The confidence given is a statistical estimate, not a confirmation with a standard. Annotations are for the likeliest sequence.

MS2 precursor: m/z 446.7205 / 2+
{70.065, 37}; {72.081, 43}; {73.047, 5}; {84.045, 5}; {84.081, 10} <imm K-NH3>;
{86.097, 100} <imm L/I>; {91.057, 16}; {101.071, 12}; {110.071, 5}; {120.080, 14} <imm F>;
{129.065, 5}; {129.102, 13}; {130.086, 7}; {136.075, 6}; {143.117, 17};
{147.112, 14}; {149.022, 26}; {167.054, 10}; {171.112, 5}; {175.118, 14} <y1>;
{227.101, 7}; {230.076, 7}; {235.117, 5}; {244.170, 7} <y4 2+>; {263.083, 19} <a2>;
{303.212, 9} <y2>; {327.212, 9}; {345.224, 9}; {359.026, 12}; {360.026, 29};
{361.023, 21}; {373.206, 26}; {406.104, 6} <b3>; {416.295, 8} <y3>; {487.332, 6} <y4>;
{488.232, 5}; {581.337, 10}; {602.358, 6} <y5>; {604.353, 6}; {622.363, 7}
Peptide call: C(+39.99)FDAIKR
Posterior probability: 75%

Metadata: Sample: Sparus aurata. Experimental condition: material: skin mucus; treatment: hypoxia. The proteins underwent trypsin digestion. Acquisition was done on Q Exactive.